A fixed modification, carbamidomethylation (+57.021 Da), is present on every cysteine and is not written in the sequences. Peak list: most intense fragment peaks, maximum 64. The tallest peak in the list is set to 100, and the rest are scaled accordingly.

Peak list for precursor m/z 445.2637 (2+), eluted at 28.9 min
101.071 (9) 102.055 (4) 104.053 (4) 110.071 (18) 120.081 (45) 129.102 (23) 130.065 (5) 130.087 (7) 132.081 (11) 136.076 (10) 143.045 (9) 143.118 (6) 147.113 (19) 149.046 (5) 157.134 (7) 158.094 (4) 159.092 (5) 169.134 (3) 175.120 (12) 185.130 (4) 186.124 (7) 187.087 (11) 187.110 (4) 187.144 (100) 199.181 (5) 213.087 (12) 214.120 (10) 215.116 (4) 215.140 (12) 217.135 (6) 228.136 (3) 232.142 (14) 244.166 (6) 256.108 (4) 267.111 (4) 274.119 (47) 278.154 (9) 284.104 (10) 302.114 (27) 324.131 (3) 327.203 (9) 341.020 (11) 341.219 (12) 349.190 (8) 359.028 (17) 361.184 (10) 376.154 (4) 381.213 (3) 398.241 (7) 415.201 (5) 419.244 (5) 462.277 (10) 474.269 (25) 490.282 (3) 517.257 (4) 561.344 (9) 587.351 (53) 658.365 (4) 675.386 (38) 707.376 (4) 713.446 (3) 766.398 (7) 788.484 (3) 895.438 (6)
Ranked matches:
- TLNVLAMK (firm)
Calculated mass: 888.5103 Da
Precursor mass error: +2.9 ppm
Cleavages seen: 6 of 7
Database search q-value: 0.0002
Measured neutral mass: 888.513 Da
Stretches of unproven order: T1-L2
Interpreted peaks: 187.14 -> a2, 675.39 -> y6, 129.10 -> y1-18, 147.11 -> y1, 215.14 -> b2, 462.28 -> y4, 278.15 -> y2, 561.34 -> y5, 327.20 -> internal-LNV, 349.19 -> y3, 398.24 -> internal-NVLA, 130.09 -> y1-17, 658.37 -> y6-17, 104.05 -> imm. M

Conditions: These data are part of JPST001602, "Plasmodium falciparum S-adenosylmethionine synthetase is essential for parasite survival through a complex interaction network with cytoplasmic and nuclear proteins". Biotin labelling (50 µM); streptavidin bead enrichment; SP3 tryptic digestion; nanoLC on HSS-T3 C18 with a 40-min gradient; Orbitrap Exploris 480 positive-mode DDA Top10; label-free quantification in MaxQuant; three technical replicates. Conditions of this sample: organism: Plasmodium falciparum; strain: NF54; extract: streptavidin pull-down of biotinylated proteins; method: nanoLC-MS/MS Orbitrap Exploris 480 DDA positive mode. Proteins were digested with trypsin. Which fragmentation method? HCD.